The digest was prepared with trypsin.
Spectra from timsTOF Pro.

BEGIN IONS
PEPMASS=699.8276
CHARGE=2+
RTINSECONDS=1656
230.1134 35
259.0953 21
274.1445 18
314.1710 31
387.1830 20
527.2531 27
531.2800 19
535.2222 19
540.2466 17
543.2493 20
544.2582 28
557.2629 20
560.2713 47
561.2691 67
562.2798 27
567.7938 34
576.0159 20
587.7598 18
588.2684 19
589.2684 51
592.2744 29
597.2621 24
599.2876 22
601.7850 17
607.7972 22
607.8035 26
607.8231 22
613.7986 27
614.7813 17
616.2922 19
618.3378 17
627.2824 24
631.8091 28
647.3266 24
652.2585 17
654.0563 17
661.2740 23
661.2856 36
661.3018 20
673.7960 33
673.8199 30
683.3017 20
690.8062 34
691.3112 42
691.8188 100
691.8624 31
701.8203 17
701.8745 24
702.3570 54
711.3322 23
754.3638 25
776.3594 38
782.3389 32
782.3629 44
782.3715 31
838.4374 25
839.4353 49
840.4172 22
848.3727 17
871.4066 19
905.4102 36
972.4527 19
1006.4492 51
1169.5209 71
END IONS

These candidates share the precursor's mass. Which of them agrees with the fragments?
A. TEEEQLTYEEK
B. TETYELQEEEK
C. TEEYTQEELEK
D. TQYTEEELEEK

Candidate D.

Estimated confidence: fairly high, 90%
Peak labels:
  230.1134 b2
  387.1830 y3-H2O
  647.3266 y5
  690.8062 prec-H2O++
  691.3112 prec-NH3++
  776.3594 y6
  905.4102 y7
  1006.4492 y8
  1169.5209 y9